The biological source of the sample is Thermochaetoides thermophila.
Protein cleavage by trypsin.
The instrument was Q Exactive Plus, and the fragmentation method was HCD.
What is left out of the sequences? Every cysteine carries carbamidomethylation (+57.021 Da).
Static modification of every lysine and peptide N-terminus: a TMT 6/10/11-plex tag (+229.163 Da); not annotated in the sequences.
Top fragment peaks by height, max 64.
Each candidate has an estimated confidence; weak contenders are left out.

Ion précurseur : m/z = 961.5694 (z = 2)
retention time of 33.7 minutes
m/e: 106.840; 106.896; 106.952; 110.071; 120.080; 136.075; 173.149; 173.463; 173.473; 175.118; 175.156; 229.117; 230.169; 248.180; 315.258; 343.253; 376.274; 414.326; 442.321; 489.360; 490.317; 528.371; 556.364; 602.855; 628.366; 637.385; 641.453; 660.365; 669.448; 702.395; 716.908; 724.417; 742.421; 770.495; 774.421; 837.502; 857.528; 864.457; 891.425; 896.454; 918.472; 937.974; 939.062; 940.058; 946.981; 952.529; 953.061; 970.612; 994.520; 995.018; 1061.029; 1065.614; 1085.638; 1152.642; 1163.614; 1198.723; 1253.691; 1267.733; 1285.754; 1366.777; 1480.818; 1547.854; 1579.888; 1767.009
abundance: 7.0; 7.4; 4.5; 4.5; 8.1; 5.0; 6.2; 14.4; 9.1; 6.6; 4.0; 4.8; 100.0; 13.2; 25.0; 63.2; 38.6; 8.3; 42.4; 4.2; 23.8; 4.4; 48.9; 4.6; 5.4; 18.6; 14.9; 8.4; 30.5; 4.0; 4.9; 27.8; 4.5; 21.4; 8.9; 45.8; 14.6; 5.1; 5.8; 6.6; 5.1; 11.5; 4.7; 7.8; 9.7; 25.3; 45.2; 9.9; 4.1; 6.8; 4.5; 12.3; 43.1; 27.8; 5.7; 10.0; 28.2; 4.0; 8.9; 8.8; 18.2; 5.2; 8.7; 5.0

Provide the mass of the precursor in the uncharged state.
It comes to 1921.124 Da, via (m/z − 1.00728) × 2.

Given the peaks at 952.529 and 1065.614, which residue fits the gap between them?
Spacing 113.085 -> leucine or isoleucine (L/I), residue mass 113.084.

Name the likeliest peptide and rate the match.
- LVNLTSLDLSFNK: firm

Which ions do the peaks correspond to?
{"y1": 376.274, "y2": 490.317, "y3": 637.385, "y4": 724.417, "y5": 837.502, "y6": 952.529, "y7": 1065.614, "y8": 1152.642, "y9": 1253.691, "y10": 1366.777, "y11": 1480.818, "y12": 1579.888, "b1": 343.253, "b2": 442.321, "b3": 556.364, "b4": 669.448, "b5": 770.495, "b6": 857.528, "b7": 970.612, "b8": 1085.638, "b9": 1198.723, "b10": 1285.754, "b10-18": 1267.733, "a1": 315.258, "a2": 414.326, "a3": 528.371, "a4": 641.453, "p-17^2+": 953.061, "int. LD": 229.117, "imm(F)": 120.080, "intact tag": 230.169}

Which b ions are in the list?
b1, b2, b3, b4, b5, b6, b7, b8, b9 and b10.